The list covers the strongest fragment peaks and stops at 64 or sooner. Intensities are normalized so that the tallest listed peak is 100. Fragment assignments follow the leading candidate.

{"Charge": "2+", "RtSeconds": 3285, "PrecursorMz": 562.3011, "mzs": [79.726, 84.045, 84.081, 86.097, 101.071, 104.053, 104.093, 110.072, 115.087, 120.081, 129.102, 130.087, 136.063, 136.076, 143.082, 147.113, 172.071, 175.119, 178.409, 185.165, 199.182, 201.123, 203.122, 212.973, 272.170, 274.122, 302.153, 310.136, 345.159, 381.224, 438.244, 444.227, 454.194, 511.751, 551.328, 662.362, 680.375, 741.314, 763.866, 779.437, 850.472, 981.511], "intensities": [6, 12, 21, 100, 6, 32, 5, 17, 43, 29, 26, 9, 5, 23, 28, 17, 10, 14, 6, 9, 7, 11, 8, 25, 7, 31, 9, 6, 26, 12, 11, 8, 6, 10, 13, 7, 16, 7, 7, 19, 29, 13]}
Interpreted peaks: 84.05 -> immonium E-H2O, 84.08 -> immonium K-NH3, 86.10 -> immonium L/I, 104.05 -> immonium M, 110.07 -> immonium H, 115.09 -> a1, 129.10 -> y1-H2O, 130.09 -> y1-NH3, 143.08 -> b1, 147.11 -> y1, 274.12 -> b2, 302.15 -> internal-MAV, 345.16 -> b3, 381.22 -> y3, 438.24 -> y4, 444.23 -> b4, 551.33 -> y5, 662.36 -> y6-H2O, 680.38 -> y6, 779.44 -> y7, 850.47 -> y8, 981.51 -> y9
Candidates:
- [+43.0058]-VMAVELGPHK | 90%
Mods: carbamylation on the N-terminus | Matched intensity: 71% | Taxon: Bos taurus | Measured neutral mass: 1122.588 Da | Order taken from the database: P8-H9

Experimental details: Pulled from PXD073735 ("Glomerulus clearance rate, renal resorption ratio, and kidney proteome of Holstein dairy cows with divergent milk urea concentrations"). Derived from Bos taurus. Recorded for this sample: strain: German Holstein; material: kidney cortex and medulla; medium: total mixed ration, 15% crude protein. The proteins underwent trypsin digestion. Data acquired on Q Exactive HF.